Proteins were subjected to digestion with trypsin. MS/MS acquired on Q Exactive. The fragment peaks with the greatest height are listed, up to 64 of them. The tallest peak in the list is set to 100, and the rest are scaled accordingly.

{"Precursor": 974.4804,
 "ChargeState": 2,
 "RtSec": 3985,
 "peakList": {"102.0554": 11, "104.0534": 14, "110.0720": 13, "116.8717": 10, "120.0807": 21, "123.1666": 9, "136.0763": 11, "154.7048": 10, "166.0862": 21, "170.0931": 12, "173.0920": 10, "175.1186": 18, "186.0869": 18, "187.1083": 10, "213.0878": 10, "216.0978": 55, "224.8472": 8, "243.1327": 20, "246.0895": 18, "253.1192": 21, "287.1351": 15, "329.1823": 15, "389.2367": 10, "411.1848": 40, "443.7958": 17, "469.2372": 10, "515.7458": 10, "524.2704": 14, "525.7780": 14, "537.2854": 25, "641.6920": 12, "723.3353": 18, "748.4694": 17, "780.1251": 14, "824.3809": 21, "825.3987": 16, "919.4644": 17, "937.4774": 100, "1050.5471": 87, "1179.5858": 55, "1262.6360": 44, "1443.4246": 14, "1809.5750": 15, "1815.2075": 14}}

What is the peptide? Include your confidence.
SQIAHGETLLETANMVSF [0.99]

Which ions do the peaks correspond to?
937.4774 [b9+] | 1050.5471 [b10+] | 1179.5858 [b11+] | 216.0978 [b2+] | 1262.6360 [b12-H2O+] | 537.2854 [b5+] | 253.1192 [y2+] | 824.3809 [b8+] | 166.0862 [y1+] | 120.0807 [imm F] | 243.1327 [internal LE] | 246.0895 [internal NM] | 723.3353 [b7+] | 186.0869 [internal AN] | 919.4644 [b9-H2O+] | 287.1351 [internal TAN] | 329.1823 [b3+] | 525.7780 [b10++] | 104.0534 [imm M] | 110.0720 [imm H] | 102.0554 [imm E] | 469.2372 [b9++] | 187.1083 [internal VS] | 173.0920 [internal TA]

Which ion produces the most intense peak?
You are looking at b9+ at m/z 937.4774, which corresponds to the first 9 residues (SQIAHGETL), charge 1+.

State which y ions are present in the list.
y1 and y2.